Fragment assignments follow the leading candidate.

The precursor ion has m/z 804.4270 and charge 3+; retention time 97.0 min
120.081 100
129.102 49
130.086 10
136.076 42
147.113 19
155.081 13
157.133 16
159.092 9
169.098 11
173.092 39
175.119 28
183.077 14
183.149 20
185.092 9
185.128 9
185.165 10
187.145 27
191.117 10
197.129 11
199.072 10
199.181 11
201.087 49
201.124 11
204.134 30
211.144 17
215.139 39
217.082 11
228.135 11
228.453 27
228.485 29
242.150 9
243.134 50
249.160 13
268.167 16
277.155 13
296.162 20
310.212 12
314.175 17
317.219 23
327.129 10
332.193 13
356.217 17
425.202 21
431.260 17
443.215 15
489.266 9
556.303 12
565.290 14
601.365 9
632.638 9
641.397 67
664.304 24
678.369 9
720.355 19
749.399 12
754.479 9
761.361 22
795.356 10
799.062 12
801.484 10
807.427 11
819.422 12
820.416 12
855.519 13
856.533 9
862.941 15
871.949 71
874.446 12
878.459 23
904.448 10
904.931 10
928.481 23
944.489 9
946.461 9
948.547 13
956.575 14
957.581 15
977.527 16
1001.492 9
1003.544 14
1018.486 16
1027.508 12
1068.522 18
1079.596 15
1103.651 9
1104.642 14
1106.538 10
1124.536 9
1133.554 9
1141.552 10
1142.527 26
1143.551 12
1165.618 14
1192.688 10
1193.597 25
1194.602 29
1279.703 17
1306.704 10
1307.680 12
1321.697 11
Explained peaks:
- 147.113: y1
- 204.134: y2
- 317.219: y3
- 601.365: y6
- 801.484: y8
- 948.547: y9
- 1079.596: y10
- 1192.688: y11
- 1279.703: y12
- 871.949: y16^2+
- 928.481: y17^2+
- 201.087: b2
- 314.175: b3
- 443.215: b4
- 556.303: b5
- 129.102: y1-18
- 130.086: y1-17
- 862.941: y16-18^2+
- 183.077: b2-18
- 296.162: b3-18
- 425.202: b4-18
- 173.092: a2
- 327.129: int PND
- 356.217: int LEL
- 664.304: int PNDHSL
- 120.081: imm(F)
Rank 1: EALELIPNDHSLMFSLANVLGK
How sure: secure
PTMs: none
Molecular formula: C108H175N27O33S
Bonds covered: 14 of 21
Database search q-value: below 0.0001
From protein: Protein O-mannosyl-transferase TMTC4 (TMTC4, Q5T4D3)
Position in protein: 643-664
Taxon: Homo sapiens
Observed mass: 2410.259 Da
Residues whose order the peaks leave open: E1-A2, P7-H10, S15-L16, A17-V19

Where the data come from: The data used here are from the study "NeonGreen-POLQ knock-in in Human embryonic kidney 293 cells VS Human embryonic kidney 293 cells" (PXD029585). Sample: Homo sapiens. Sample details: strain: HEK-293T; material: nuclear extract; extract: mNeonGreen-Trap immunoprecipitation. The peptides come from proteins digested with trypsin. The peptide ions were fragmented by HCD; the mass spectrometer was Orbitrap Exploris 480.